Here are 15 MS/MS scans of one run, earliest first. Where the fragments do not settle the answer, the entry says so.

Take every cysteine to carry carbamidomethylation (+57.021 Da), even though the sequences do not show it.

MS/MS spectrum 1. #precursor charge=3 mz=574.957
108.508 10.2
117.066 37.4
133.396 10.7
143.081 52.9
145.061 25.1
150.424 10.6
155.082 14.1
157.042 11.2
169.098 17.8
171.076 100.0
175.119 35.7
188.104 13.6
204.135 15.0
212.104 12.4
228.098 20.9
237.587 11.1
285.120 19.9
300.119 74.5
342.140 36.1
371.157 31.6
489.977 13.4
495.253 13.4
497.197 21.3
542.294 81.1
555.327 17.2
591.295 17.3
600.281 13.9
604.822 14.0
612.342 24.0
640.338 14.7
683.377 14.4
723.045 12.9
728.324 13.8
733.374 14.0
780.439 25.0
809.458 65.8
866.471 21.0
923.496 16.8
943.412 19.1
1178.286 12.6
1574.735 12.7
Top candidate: RGSP[Oxidation]GEAGSAGPAGPP[Oxidation]GLR
Reliability: 35%
Close rivals: none in contention
Peak assignments: 175.119 (y1) | 555.327 (y5) | 600.281 (b6) | 612.342 (y6) | 683.377 (y7) | 728.324 (b8) | 780.439 (y8) | 943.412 (b11)

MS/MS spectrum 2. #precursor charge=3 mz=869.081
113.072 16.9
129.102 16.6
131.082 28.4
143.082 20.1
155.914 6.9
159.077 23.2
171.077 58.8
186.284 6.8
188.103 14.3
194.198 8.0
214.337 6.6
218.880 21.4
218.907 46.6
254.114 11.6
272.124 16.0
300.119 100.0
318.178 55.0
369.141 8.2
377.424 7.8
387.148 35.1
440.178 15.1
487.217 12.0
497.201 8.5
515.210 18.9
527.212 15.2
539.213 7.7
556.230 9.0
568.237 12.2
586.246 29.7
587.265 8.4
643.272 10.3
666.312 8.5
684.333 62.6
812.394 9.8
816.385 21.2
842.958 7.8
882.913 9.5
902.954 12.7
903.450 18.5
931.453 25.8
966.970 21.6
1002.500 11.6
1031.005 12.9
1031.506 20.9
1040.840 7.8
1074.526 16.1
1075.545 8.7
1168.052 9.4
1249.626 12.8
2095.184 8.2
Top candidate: GTP[Oxidation]GESGAAGPSGPIGSRGPSGAPGPDGNK
Reliability: 40%
Close rivals: none in contention
Peak assignments: 129.102 (y1-H2O) | 131.082 (y2++) | 159.077 (b2) | 254.114 (b3-H2O) | 272.124 (b3) | 300.119 (internal-P[Oxidation]GE) | 318.178 (y3) | 440.178 (b5-H2O) | 515.210 (internal-P[Oxidation]GESGA) | 527.212 (b6-H2O) | 684.333 (y7) | 812.394 (y9) | 902.954 (y20++) | 903.450 (y20++ isotope) | 1002.500 (y23++) | 1031.005 (y24++) | 1031.506 (y24++ isotope) | 1074.526 (y25++)

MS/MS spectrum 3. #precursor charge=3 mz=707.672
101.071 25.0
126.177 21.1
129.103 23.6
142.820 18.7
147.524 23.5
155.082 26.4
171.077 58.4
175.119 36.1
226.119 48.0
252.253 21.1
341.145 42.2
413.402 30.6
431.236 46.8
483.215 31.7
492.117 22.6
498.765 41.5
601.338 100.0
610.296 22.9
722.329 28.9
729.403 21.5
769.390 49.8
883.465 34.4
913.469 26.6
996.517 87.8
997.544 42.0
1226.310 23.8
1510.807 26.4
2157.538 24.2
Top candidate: GSP[Oxidation]GADGPAGSPGTP[Oxidation]GPQGIAGQR
Reliability: 15%
Close rivals: GSPGADGPAGSP[Oxidation]GTP[Oxidation]GPQGIAGQR 15%
These differ only in where the modification sits.
Peak assignments (first sequence): 101.071 (imm Q) | 175.119 (y1) | 226.119 (internal-GPA) | 341.145 (internal-ADGP) | 431.236 (y4) | 498.765 (y10++) | 601.338 (y6) | 729.403 (y7) | 883.465 (y9) | 996.517 (y10)

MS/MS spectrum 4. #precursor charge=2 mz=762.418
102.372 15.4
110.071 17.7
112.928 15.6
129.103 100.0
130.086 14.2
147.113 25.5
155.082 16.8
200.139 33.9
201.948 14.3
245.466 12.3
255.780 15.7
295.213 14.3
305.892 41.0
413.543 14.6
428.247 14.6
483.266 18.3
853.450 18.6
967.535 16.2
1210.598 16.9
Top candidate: AKLDELEGALHQAK with an M+1 precursor
Reliability: 90%
Close rivals: none in contention
Chemical formula: C66H111N19O22 | Theoretical neutral mass: 1521.8151 Da | Taxon: Mus musculus
Peak assignments: 110.071 (imm H) | 129.103 (y1-H2O) | 130.086 (y1-NH3) | 147.113 (y1) | 200.139 (b2) | 295.213 (b3-H2O) | 428.247 (b4) | 483.266 (y4) | 853.450 (y8) | 1210.598 (y11)

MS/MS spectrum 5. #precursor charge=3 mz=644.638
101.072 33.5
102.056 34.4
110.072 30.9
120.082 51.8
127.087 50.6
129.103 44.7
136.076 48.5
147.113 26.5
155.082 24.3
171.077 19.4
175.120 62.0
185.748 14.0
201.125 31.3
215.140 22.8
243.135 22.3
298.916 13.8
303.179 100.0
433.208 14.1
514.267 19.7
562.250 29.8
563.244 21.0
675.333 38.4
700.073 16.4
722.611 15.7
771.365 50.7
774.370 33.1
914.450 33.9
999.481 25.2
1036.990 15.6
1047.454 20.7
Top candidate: VREEQELDQELEEER with an M+1 precursor
Reliability: 99%
Close rivals: none in contention
Chemical formula: C78H127N23O34 | Theoretical neutral mass: 1929.8916 Da | Taxon: Mus musculus
Peak assignments: 101.072 (imm Q) | 102.056 (imm E) | 175.120 (y1) | 433.208 (y3) | 514.267 (b4) | 562.250 (y4) | 675.333 (y5) | 771.365 (b6) | 999.481 (b8) | 1047.454 (y8)

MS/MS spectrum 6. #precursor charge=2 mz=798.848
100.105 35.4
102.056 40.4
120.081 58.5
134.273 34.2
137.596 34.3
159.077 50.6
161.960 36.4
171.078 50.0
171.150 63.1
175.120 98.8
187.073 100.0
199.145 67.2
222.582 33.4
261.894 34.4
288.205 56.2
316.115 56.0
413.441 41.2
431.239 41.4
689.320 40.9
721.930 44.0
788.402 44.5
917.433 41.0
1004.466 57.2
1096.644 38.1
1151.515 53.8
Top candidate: DAEEFSEVEEQQR with an M+1 precursor
Reliability: 99%
Close rivals: none in contention
Chemical formula: C65H98N18O29 | Theoretical neutral mass: 1594.6747 Da | Taxon: Mus musculus
Peak assignments: 102.056 (imm E) | 120.081 (imm F) | 159.077 (a2) | 175.120 (y1) | 187.073 (b2) | 316.115 (b3) | 431.239 (y3) | 689.320 (y5) | 788.402 (y6) | 917.433 (y7) | 1004.466 (y8) | 1151.515 (y9)

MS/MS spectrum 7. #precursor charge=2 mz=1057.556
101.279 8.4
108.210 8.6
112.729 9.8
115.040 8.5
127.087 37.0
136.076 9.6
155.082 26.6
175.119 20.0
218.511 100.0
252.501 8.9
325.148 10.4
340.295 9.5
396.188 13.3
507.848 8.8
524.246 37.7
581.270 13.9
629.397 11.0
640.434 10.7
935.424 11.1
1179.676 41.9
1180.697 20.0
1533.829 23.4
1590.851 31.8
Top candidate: GPP[Oxidation]GAQGPP[Oxidation]GSPGPLGIAGLTGAR
Reliability: 35%
Close rivals: none in contention
Peak assignments: 127.087 (a2) | 155.082 (b2) | 175.119 (y1) | 325.148 (b4) | 396.188 (b5) | 524.246 (b6) | 581.270 (b7) | 935.424 (b11) | 1179.676 (y13) | 1533.829 (y17) | 1590.851 (y18)

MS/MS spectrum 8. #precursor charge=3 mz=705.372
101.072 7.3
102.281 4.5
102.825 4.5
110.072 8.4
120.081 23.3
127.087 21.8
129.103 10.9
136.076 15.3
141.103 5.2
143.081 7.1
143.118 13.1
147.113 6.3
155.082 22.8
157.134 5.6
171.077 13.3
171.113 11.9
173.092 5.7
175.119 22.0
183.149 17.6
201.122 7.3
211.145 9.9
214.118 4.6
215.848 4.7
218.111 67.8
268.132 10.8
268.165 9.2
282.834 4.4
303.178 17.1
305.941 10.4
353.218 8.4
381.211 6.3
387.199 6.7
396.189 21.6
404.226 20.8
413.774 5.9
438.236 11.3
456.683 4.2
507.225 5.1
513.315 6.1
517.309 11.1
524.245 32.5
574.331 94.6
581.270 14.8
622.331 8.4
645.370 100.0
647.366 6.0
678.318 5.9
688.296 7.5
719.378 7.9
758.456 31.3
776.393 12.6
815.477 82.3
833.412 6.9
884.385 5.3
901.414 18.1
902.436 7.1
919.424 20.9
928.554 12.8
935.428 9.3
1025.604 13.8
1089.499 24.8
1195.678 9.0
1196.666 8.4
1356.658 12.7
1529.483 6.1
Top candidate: GPP[Oxidation]GAQGPPGSP[Oxidation]GPLGIAGLTGAR
Reliability: 65%
Close rivals: none in contention
Peak assignments: 101.072 (imm Q) | 127.087 (a2) | 143.081 (internal-P[Oxidation]G-CO) | 143.118 (internal-LG-CO) | 155.082 (b2) | 171.077 (internal-P[Oxidation]G) | 171.113 (internal-LG) | 175.119 (y1) | 183.149 (internal-PL-CO) | 211.145 (internal-PL) | 268.132 (b3) | 268.165 (internal-GPL) | 303.178 (y3) | 381.211 (internal-P[Oxidation]GPL) | 387.199 (y4-NH3) | 396.189 (b5) | 404.226 (y4) | 438.236 (internal-P[Oxidation]GPLG) | 507.225 (b6-NH3) | 513.315 (y11++) | 517.309 (y5) | 524.245 (b6) | 574.331 (y6) | 581.270 (b7) | 645.370 (y7) | 678.318 (b8) | 758.456 (y8) | 815.477 (y9) | 901.414 (b11-H2O) | 919.424 (b11) | 928.554 (y10) | 1025.604 (y11) | 1089.499 (b13) | 1195.678 (y13) | 1356.658 (b16)

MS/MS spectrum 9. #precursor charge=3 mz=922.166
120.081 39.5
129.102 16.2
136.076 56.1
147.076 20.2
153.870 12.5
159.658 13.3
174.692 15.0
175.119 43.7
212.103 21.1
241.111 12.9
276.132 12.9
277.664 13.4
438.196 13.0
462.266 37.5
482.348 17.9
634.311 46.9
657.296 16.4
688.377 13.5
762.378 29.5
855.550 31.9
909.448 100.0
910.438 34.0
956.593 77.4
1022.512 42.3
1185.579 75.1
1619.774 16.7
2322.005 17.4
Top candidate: VILRPYLTPNNQGLYIFQGN[Deamidated]STVR
Reliability: 90%
Close rivals: none in contention
Chemical formula: C126H198N34O36 | Theoretical neutral mass: 2763.4708 Da | Taxon: Mus musculus
Peak assignments: 120.081 (imm F) | 136.076 (imm Y) | 175.119 (y1) | 212.103 (internal-PN) | 276.132 (internal-FQ) | 462.266 (y4) | 482.348 (b4) | 634.311 (y6) | 762.378 (y7) | 855.550 (b7) | 909.448 (y8) | 956.593 (b8) | 1022.512 (y9) | 1185.579 (y10)

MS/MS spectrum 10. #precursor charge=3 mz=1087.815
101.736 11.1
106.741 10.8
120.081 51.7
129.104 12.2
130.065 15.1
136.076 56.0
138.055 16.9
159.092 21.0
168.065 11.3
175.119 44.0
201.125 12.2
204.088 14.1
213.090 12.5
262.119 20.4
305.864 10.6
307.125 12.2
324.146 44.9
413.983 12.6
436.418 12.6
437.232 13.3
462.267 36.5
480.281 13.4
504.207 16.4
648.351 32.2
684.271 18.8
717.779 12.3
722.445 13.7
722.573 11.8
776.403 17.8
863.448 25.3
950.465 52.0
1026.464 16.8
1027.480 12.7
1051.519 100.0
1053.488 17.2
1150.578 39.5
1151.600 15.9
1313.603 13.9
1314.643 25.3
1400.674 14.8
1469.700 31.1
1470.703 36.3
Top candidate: WGLEDIM[Oxidation]FMGDFNAGCSYVTSSQWSSIR with an M+1 precursor
Reliability: 55%
Close rivals: WGLEDIMFM[Oxidation]GDFNAGCSYVTSSQWSSIR with an M+1 precursor 35%
These differ only in where the modification sits.
Taxon: Mus musculus
Peak assignments (first sequence): 120.081 (imm F) | 136.076 (imm Y) | 159.092 (imm W) | 175.119 (y1) | 201.125 (internal-VT) | 262.119 (internal-FN) | 462.267 (y4) | 648.351 (y5) | 776.403 (y6) | 863.448 (y7) | 950.465 (y8) | 1051.519 (y9) | 1150.578 (y10) | 1400.674 (y12)

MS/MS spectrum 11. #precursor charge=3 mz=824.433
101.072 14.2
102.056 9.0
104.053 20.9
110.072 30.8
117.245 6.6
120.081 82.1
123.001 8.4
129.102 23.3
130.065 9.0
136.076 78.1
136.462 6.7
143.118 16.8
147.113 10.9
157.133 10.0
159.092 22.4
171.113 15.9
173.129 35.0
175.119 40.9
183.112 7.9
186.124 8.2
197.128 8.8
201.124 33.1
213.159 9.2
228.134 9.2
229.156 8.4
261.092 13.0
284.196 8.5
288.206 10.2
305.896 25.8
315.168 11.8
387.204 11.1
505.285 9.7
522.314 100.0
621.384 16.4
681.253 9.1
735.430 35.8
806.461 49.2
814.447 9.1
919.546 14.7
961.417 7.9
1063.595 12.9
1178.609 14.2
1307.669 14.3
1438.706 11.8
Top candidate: LGLSFNSITVMEN[Deamidated]GSLANVPHLR with an M+1 precursor
Reliability: 90%
Close rivals: none in contention
Chemical formula: C108H176N30O34S | Theoretical neutral mass: 2469.2686 Da | Taxon: Mus musculus
Peak assignments: 102.056 (imm E) | 104.053 (imm M) | 110.072 (imm H) | 120.081 (imm F) | 143.118 (a2) | 171.113 (b2) | 173.129 (internal-LS-CO) | 175.119 (y1) | 183.112 (internal-LS-H2O) | 197.128 (internal-VP) | 201.124 (internal-LS) | 261.092 (internal-ME) | 284.196 (b3) | 288.206 (y2) | 315.168 (internal-NSI) | 505.285 (y4-NH3) | 522.314 (y4) | 621.384 (y5) | 735.430 (y6) | 806.461 (y7) | 814.447 (b8-H2O) | 919.546 (y8) | 1063.595 (y10) | 1178.609 (y11) | 1307.669 (y12) | 1438.706 (y13)

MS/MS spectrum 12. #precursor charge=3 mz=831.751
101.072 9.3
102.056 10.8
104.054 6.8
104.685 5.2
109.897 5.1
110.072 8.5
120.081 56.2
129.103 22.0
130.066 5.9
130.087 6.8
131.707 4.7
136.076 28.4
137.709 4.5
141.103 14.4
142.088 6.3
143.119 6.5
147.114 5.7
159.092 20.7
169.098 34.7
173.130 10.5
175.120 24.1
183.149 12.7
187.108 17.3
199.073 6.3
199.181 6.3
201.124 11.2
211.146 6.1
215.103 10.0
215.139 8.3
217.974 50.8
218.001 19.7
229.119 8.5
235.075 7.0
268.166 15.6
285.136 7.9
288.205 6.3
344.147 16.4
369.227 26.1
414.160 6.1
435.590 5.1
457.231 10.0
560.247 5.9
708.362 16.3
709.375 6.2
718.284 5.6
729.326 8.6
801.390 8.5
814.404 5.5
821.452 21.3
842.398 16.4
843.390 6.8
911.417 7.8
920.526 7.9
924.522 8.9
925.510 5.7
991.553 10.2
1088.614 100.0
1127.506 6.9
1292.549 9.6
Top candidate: FHSELN[Deamidated]ISESM[Oxidation]IPAVIEQYLR
Reliability: 95%
Close rivals: none in contention
Chemical formula: C111H173N27O36S | Theoretical neutral mass: 2492.2257 Da | Taxon: Mus musculus
Peak assignments: 101.072 (imm Q) | 102.056 (imm E) | 104.054 (imm M) | 110.072 (imm H) | 120.081 (imm F) | 136.076 (imm Y) | 141.103 (internal-PA-CO) | 169.098 (internal-PA) | 173.130 (internal-IS-CO) | 175.120 (y1) | 183.149 (internal-IP-CO) | 201.124 (internal-IS) | 211.146 (internal-IP) | 229.119 (internal-LN[Deamidated]) | 235.075 (internal-SM[Oxidation]) | 268.166 (internal-PAV) | 285.136 (b2) | 288.205 (y2) | 708.362 (y5) | 709.375 (y12-H2O++) | 729.326 (b6) | 821.452 (y6) | 842.398 (b7) | 911.417 (b8-H2O) | 920.526 (y7) | 991.553 (y8) | 1088.614 (y9) | 1127.506 (b10-H2O) | 1292.549 (b11)

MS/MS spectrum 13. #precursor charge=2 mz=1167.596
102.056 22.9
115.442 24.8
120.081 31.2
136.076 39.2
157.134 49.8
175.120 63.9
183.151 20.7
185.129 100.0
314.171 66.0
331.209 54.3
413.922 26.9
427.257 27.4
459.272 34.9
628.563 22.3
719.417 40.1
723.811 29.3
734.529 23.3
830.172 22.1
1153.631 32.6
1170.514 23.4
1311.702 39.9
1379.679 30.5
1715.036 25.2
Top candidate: ALELQFGM[Oxidation]N[Deamidated]ASSSLFFLQGVR with an M+2 precursor
Reliability: 50%
Close rivals: ALELQFGM[Oxidation]NASSSLFFLQGVR with an M+3 precursor 30%; ALELQ[Deamidated]FGM[Oxidation]NASSSLFFLQGVR with an M+2 precursor 5%
A deamidated peptide is hard to tell from a heavier isotope of the unmodified one.
Taxon: Mus musculus
Peak assignments (first sequence): 102.056 (imm E) | 120.081 (imm F) | 157.134 (a2) | 175.120 (y1) | 185.129 (b2) | 314.171 (b3) | 331.209 (y3) | 427.257 (b4) | 459.272 (y4) | 719.417 (y6) | 1153.631 (y10) | 1311.702 (y12)

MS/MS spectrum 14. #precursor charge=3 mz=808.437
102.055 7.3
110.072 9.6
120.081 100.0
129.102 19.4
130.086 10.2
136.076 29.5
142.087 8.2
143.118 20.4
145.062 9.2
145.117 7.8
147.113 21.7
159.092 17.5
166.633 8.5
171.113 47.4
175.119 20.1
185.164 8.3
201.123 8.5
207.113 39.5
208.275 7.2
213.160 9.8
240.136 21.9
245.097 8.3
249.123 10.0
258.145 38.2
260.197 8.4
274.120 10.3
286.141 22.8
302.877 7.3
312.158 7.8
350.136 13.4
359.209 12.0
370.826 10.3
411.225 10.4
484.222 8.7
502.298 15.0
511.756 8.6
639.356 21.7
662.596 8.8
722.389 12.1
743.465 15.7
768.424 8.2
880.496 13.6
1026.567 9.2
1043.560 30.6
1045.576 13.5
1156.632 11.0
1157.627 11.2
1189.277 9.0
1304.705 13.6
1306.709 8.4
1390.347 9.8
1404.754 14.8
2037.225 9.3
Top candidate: LGSFDGLVN[Deamidated]LTFIYLQHNQLK with an M+2 precursor
Reliability: 75%
Close rivals: LGSFDGLVNLTFIYLQHNQLK with an M+3 precursor 15%
A deamidated peptide is hard to tell from a heavier isotope of the unmodified one.
Taxon: Mus musculus
Peak assignments (first sequence): 110.072 (imm H) | 120.081 (imm F) | 129.102 (y1-H2O) | 130.086 (y1-NH3) | 136.076 (imm Y) | 143.118 (a2) | 145.062 (internal-GS) | 147.113 (y1) | 171.113 (b2) | 185.164 (internal-LV-CO) | 213.160 (internal-LV) | 240.136 (b3-H2O) | 249.123 (internal-TF) | 258.145 (b3) | 260.197 (y2) | 286.141 (internal-DGL) | 350.136 (internal-SFD) | 502.298 (y4) | 639.356 (y5) | 880.496 (y7) | 1043.560 (y8) | 1156.632 (y9) | 1157.627 (y9 isotope) | 1404.754 (y11)

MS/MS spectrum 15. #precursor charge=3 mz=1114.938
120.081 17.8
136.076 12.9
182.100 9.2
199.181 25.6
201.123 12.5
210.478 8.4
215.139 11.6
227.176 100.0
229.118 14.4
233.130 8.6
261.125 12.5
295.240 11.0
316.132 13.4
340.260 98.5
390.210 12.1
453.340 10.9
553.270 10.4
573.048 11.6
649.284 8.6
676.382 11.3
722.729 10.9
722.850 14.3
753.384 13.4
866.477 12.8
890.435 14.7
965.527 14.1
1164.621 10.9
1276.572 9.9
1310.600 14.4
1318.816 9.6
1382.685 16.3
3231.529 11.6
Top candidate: ILLLPYVSSELNMIIM[Oxidation]LPDEHVELSTVEK with an M+1 precursor
Reliability: 30%
Close rivals: ILLLPYVSSELNM[Oxidation]IIMLPDEHVELSTVEK with an M+1 precursor 20%; ILLLP[Oxidation]YVSSELNMIIMLPDEHVELSTVEK with an M+1 precursor 5%
These differ only in where the modification sits.
Peak assignments (first sequence): 136.076 (imm Y) | 199.181 (a2) | 201.123 (internal-LS) | 227.176 (b2) | 229.118 (internal-VE) | 233.130 (internal-PY-CO) | 261.125 (internal-PY) | 340.260 (b3) | 453.340 (b4) | 676.382 (y6) | 1382.685 (y12)

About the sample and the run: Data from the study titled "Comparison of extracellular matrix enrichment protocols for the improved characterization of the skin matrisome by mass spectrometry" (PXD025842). The sample under study is from Mus musculus. The study compares four protocols for enriching extracellular matrix proteins from mouse back skin (compartmental enrichment, chemical decellularization, enzymatic decellularization with phospholipase A2, and detergent solubility profiling) against total skin lysates. Each protocol yields several sequential extraction-buffer fractions plus an insoluble pellet, all analysed by proteomics. Three mice were processed in parallel with all protocols. The digestion used trypsin. MS instrument: Q Exactive HF.